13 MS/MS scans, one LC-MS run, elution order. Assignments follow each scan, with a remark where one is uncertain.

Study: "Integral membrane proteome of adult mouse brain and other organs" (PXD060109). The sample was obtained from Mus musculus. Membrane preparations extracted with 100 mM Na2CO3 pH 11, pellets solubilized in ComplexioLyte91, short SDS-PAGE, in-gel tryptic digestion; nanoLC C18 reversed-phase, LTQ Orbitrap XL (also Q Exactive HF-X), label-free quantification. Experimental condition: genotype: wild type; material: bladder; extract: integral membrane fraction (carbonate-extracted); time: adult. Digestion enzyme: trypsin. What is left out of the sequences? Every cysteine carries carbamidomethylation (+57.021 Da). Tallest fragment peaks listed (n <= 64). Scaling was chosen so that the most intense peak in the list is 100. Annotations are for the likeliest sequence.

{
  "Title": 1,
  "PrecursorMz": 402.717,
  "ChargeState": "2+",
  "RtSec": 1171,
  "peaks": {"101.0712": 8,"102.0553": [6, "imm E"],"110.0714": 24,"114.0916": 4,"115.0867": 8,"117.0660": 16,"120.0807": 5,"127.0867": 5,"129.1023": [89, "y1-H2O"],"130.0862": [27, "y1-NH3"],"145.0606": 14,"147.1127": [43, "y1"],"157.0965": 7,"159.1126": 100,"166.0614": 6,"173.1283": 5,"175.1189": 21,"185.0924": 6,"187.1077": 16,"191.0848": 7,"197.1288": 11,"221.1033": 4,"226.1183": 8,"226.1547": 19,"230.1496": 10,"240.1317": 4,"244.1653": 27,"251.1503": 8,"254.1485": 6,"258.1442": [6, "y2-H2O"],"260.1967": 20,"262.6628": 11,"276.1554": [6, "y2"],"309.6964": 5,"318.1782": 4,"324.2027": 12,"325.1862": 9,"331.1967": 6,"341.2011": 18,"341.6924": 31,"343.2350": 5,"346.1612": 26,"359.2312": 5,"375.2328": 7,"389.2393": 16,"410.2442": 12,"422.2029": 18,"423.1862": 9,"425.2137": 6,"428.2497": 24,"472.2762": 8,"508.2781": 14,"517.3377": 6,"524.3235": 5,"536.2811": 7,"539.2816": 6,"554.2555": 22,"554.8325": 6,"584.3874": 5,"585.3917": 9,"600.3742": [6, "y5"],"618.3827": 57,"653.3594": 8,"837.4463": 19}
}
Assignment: GM(ox)PKVEK - 30%; or KPSM(ox)PTK - 10%

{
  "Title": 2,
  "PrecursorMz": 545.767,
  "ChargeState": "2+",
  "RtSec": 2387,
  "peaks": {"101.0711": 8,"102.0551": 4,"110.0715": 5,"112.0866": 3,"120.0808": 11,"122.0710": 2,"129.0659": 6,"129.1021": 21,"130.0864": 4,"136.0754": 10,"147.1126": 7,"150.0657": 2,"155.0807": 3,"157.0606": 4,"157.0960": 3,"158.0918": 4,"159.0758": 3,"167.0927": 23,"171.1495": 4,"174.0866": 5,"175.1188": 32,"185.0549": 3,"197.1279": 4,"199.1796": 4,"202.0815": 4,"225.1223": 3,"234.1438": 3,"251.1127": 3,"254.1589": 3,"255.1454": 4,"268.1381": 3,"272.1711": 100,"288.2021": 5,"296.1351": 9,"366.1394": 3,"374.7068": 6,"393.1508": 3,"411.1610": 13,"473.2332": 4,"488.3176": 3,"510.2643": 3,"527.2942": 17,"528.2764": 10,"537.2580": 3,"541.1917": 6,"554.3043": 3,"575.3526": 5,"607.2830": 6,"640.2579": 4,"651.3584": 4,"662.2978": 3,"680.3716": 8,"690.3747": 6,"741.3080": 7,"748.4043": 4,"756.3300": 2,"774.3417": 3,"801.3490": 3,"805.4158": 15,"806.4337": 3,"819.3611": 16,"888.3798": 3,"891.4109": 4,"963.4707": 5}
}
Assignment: unassigned

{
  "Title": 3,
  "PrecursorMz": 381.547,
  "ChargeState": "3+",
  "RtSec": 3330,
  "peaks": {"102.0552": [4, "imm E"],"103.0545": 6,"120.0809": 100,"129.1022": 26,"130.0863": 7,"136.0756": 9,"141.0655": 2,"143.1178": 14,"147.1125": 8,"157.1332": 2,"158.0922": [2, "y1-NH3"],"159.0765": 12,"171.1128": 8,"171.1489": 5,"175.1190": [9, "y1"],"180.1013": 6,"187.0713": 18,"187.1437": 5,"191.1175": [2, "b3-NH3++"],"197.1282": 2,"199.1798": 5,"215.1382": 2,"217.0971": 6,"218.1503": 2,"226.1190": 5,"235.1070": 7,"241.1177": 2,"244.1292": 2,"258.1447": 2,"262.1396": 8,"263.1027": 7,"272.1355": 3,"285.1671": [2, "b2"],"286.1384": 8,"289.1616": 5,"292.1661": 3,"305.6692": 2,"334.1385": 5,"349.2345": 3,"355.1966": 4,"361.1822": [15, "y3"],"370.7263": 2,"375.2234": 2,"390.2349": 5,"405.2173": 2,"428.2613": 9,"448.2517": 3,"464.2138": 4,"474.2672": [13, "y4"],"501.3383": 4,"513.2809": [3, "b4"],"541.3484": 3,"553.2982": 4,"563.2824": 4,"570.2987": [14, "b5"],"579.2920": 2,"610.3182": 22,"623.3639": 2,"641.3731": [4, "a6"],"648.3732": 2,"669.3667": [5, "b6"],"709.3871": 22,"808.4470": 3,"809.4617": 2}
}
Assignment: RQLDGVLGER - 90%
PTMs: none | Chemical formula: C47H83N17O16 | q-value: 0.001 | Protein match: Keratin, type II cytoskeletal 5 (Krt5, Q922U2) | Residues: 222-231
Looks chimeric with: FDAVVGYKDK (3+), giving y1 147.1125, y2 262.1396, b2 263.1027, b3 334.1385, y3 390.2349, y4 553.2982, y5 610.3182, y6 709.3871

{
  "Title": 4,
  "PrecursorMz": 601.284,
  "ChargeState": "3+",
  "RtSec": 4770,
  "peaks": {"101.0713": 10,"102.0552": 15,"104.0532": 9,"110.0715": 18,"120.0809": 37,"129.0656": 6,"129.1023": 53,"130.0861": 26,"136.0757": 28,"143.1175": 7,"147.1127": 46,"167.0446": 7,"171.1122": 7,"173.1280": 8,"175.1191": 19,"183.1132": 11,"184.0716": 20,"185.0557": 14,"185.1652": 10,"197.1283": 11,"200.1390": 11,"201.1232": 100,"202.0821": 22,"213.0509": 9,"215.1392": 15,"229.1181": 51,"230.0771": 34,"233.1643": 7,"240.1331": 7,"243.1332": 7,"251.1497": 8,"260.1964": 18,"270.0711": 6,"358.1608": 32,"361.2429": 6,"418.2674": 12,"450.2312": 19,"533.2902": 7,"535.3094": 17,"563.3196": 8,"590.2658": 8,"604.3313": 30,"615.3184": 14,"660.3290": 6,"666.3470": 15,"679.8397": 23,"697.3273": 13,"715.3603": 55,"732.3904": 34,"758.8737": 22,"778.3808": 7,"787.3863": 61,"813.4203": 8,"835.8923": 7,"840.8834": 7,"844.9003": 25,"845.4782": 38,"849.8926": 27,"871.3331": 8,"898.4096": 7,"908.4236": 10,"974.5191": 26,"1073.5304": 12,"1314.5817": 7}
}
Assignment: not identified
Seems to contain ions of: DLELQADSAIK (2+), giving y1 147.1127, b2 229.1181, y2 260.1964, b3 358.1608, y4 418.2674, y5 533.2902, y6 604.3313, y7 732.3904, y8 845.4782, y9 974.5191

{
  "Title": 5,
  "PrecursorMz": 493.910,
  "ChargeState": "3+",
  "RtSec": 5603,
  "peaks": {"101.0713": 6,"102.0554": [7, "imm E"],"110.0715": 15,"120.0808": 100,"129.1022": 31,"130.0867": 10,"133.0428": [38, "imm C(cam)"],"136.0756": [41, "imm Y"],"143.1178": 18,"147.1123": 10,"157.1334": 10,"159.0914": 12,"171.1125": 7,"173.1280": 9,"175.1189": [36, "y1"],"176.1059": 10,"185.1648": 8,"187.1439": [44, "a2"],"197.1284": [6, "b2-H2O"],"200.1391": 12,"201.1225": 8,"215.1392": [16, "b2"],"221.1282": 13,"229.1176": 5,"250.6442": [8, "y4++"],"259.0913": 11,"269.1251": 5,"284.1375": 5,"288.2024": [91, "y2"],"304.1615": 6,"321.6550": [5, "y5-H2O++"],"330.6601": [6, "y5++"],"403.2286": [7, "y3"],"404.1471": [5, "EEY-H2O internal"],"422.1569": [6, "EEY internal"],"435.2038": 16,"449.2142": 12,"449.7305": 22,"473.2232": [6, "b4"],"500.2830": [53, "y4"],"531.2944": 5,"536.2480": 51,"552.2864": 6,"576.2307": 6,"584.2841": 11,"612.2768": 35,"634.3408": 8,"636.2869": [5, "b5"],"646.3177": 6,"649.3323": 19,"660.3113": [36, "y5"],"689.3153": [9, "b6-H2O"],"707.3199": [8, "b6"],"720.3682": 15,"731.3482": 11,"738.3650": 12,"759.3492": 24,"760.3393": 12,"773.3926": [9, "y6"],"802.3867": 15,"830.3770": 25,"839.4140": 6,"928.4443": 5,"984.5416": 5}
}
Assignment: TIEEYAICPDLR - 99%
PTMs: only the fixed ones | Chemical formula: C64H102N16O22S | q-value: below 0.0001 | Protein match: Phosphoglucomutase-like protein 5 (Pgm5, Q8BZF8) | Residues: 158-169
Looks chimeric with: REYYFAITMER (3+), giving y2 304.1615, y3 435.2038, b3 449.2142, y4 536.2480, b4 612.2768, y5 649.3323, y6 720.3682, b5 759.3492, b6 830.3770

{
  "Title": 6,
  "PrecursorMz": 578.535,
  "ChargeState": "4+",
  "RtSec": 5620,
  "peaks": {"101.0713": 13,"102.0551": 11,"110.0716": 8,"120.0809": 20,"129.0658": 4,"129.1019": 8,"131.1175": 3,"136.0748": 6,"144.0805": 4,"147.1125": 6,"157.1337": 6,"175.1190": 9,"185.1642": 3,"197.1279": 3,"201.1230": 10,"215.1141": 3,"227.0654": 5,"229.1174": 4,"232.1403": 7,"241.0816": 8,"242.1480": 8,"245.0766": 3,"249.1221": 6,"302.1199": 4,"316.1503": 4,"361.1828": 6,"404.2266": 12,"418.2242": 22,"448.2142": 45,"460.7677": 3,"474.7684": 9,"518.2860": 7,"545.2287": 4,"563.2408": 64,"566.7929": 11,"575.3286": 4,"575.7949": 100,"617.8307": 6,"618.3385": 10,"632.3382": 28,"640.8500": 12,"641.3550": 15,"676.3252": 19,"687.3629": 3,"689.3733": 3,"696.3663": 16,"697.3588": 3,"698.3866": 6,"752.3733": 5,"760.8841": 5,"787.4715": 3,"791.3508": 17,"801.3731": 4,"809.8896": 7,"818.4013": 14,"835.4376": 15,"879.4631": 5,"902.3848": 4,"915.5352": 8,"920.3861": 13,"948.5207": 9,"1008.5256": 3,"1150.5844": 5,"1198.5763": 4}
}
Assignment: no confident match

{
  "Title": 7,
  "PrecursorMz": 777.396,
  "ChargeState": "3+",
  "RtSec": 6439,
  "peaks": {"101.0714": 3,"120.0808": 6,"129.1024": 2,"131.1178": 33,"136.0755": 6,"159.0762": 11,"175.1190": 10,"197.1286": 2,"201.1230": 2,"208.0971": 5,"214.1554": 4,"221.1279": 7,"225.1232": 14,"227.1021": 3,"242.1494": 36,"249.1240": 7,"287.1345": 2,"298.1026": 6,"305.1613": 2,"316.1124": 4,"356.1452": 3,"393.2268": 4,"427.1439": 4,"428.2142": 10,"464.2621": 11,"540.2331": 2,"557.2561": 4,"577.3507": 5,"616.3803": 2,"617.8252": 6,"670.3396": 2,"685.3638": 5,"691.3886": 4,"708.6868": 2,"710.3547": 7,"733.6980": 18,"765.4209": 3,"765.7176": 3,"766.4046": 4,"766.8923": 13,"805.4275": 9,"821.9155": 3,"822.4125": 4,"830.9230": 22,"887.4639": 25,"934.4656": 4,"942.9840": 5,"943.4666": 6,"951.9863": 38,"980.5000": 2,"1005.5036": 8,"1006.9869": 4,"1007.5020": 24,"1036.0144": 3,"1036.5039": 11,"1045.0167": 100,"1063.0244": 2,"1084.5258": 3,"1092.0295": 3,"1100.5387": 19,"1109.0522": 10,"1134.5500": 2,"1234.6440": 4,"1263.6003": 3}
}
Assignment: none found

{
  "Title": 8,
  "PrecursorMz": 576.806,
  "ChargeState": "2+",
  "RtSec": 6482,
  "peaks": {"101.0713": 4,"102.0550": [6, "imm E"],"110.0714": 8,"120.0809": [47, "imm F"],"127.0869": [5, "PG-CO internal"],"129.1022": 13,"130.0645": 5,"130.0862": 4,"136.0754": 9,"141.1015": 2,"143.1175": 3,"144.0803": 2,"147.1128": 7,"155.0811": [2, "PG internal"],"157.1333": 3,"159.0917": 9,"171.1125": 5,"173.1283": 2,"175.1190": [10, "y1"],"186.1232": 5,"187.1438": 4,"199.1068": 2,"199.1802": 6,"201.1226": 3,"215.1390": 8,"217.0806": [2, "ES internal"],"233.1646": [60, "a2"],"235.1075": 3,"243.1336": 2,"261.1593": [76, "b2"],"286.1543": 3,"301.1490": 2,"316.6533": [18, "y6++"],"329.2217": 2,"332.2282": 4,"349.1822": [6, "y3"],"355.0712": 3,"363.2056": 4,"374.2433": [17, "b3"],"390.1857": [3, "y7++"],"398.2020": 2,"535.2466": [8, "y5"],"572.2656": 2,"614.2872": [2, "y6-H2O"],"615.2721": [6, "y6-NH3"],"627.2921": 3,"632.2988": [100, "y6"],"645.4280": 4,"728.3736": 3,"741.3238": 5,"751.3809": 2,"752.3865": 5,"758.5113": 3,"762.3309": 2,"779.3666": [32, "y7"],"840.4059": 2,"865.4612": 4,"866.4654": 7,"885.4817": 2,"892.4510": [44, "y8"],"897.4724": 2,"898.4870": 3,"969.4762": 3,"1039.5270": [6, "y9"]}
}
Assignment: LFLFPGESSR - 99%
PTMs: none | Chemical formula: C54H81N13O15 | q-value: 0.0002 | Protein match: Membrane progestin receptor gamma (Paqr5, Q9DCU0) | Residues: 204-213

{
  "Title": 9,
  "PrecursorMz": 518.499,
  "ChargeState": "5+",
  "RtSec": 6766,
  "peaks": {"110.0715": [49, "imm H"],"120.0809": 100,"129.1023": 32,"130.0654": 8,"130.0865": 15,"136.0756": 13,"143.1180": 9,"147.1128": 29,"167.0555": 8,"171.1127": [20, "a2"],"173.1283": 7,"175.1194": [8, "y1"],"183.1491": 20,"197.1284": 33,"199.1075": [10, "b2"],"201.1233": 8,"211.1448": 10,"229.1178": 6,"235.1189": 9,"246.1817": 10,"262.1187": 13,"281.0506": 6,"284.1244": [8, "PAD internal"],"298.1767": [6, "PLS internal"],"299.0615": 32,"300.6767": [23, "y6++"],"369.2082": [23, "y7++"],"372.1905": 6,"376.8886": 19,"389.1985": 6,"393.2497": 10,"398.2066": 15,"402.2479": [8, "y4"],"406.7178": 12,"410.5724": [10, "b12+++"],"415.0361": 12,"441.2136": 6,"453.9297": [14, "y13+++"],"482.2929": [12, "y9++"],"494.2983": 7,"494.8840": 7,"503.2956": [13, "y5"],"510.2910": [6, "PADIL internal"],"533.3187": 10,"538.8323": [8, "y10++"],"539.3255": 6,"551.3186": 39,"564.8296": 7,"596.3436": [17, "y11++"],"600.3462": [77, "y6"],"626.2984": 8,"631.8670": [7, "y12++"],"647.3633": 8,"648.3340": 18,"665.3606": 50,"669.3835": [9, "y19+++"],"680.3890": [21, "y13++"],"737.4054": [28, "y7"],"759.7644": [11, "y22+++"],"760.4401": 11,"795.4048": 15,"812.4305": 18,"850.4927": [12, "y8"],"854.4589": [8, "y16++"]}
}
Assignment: TPLSALGLKPHNPADILLHPTGVAR - 99%
PTMs: none | Chemical formula: C117H194N34O32 | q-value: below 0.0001 | Protein match: Tensin-1 (Tns1, E9Q0S6) | Residues: 1133-1157

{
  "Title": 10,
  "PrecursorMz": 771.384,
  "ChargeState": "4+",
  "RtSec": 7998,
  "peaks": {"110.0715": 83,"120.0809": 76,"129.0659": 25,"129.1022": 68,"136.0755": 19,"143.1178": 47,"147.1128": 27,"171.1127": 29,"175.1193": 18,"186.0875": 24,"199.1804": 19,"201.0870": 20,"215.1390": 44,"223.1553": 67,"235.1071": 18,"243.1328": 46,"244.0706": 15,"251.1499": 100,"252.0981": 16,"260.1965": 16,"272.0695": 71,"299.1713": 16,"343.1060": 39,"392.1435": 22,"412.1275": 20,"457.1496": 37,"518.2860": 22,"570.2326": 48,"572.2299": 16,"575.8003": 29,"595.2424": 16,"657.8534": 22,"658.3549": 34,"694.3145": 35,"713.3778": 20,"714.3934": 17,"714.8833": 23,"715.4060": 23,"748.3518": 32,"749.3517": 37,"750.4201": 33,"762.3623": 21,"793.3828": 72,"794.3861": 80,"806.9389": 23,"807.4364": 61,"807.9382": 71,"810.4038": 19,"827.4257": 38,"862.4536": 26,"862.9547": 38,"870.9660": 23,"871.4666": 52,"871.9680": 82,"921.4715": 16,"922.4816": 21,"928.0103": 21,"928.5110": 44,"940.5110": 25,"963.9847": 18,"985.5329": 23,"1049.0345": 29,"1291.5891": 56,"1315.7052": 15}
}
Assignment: no peptide assigned

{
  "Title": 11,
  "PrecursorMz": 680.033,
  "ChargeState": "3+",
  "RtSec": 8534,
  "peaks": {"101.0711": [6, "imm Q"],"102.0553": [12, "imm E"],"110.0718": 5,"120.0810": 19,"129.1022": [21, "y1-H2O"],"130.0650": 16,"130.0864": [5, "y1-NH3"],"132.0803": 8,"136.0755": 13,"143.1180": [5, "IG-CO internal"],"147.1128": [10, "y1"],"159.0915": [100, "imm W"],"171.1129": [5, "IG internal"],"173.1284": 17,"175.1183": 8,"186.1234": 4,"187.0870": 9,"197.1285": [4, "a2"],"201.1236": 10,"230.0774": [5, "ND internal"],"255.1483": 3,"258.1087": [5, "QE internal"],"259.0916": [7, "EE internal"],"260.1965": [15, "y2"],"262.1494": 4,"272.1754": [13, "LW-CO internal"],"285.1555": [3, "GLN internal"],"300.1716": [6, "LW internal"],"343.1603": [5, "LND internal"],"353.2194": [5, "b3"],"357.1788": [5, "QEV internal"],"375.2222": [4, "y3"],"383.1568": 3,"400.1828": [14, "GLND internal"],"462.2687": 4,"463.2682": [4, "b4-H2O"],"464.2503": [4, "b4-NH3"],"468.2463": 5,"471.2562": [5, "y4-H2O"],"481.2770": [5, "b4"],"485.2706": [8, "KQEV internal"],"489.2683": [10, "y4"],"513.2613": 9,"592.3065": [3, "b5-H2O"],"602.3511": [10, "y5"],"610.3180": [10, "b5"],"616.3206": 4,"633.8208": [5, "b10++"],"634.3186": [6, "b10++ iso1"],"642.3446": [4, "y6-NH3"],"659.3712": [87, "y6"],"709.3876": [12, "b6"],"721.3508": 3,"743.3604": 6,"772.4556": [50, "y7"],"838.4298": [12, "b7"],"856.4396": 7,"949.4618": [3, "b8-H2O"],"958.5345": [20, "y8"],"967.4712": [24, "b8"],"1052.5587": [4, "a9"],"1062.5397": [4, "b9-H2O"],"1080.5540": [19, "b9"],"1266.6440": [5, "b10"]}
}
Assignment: (pyro)-QIKQEVEELWIGLNDLK - 99%
PTMs: cyclisation to pyroglutamate on the N-terminus | Chemical formula: C93H148N22O29 | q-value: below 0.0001 | Protein match: C-type mannose receptor 2 (Mrc2, Q64449) | Residues: 431-447

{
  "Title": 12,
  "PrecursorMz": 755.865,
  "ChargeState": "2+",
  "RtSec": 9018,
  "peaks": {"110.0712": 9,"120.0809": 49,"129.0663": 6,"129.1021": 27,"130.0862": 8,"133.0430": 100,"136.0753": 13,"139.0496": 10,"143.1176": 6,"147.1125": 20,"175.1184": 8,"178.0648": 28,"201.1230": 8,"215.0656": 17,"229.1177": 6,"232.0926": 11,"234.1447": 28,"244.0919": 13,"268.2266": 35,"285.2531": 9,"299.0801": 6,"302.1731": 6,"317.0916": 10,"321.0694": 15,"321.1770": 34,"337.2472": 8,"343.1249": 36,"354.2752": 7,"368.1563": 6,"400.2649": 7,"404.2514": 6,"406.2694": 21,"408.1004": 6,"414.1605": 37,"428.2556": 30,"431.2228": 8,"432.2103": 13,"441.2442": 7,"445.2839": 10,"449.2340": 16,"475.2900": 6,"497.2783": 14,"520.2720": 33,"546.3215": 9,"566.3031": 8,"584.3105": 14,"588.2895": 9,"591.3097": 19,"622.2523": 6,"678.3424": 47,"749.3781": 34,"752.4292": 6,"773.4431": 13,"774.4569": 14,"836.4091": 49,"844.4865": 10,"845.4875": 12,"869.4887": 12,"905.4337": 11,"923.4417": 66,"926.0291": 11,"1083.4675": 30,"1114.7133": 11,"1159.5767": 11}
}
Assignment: unassigned

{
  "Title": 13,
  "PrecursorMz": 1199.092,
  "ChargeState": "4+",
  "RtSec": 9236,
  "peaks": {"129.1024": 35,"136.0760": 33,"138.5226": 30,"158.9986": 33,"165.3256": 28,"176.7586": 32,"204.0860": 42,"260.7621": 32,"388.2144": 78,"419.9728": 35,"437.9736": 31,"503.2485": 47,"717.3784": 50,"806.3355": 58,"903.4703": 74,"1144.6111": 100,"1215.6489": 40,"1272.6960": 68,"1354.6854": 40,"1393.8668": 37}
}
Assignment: unknown